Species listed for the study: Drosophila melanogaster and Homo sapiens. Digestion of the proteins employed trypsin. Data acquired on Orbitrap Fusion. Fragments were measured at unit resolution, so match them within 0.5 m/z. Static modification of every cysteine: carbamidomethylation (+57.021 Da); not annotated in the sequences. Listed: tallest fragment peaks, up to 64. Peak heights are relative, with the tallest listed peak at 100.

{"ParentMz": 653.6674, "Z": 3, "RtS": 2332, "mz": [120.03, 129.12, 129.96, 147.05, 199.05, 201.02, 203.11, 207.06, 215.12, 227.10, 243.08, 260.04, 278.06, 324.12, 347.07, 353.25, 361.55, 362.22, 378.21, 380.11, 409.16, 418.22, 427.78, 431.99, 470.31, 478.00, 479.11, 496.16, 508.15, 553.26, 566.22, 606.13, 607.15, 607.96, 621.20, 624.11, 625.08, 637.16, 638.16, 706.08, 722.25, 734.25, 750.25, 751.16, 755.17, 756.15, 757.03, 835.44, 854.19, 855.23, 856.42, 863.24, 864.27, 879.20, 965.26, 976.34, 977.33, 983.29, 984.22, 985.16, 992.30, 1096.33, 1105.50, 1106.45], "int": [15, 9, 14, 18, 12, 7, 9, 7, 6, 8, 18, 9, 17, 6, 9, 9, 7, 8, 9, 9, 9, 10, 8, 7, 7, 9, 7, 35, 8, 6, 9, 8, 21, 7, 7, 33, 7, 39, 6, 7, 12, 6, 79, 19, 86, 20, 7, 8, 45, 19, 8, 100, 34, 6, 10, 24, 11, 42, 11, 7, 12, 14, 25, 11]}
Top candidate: LEHWALLLEVMQSMMK - high
Mass error: -1.2 ppm | Backbone bonds with an ion: 14 of 15 | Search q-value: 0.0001 | Source protein: Eukaryotic translation initiation factor 3 subunit C (eIF3c, A1ZAX1) | Protein positions: 374-389 | Taxon: Drosophila melanogaster | Measured neutral mass: 1957.980 Da
Peak assignments:
y1 147.05
y2 278.06
y3 409.16
y4 496.16
y5 624.11
y6 755.17
y6(2+) 378.21
y7 854.19
y7(2+) 427.78
y8 983.29
y9 1096.33
b2 243.08
b3 380.11
b4 566.22
b5 637.16
b6 750.25
b7 863.24
b8 976.34
b9 1105.50
b9(2+) 553.26
y1-NH3 129.96
y2-H2O 260.04
y4-H2O 478.00
y5-H2O 606.13
y5-NH3 607.15
y8-H2O 965.26
a2 215.12
a6 722.25
y5-NH3+i 607.96
y5+i 625.08
b5+i 638.16
b6+i 751.16
y6+i 756.15
y7+i 855.23
b7+i 864.27
b8+i 977.33
y8+i 984.22
b9+i 1106.45